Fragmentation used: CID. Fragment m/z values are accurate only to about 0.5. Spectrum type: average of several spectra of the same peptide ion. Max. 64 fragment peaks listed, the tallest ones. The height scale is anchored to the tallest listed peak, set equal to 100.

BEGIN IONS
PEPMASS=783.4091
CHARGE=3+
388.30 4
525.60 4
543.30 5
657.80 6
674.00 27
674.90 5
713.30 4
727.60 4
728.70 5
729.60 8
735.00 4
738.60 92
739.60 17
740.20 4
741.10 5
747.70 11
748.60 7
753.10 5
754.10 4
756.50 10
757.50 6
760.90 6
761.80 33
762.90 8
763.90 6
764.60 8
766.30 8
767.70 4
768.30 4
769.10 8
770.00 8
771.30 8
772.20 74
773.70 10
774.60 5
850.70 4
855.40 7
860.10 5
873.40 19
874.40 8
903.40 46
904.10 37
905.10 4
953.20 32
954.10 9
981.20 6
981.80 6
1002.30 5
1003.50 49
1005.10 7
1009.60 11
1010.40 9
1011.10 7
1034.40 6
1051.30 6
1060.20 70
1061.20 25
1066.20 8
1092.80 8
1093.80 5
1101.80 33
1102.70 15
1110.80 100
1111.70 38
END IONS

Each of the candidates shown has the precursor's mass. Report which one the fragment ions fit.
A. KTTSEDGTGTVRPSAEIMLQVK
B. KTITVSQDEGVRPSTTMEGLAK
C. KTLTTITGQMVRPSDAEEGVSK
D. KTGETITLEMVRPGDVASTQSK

Candidate B.

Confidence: very high, 99%
Fragment annotation:
y4: 388.30
y10: 1034.40
y13 2+: 674.00
y14 2+: 738.60
y16 2+: 860.10
y17 2+: 903.40
y18 2+: 953.20
y19 2+: 1003.50
y20 2+: 1060.20
y21 2+: 1110.80
b5: 543.30
b8: 873.40
b18 2+: 981.20
b19 2+: 1009.60
b20 2+: 1066.20
b21 2+: 1101.80
b21-H2O 2+: 1092.80
b8 M+1: 874.40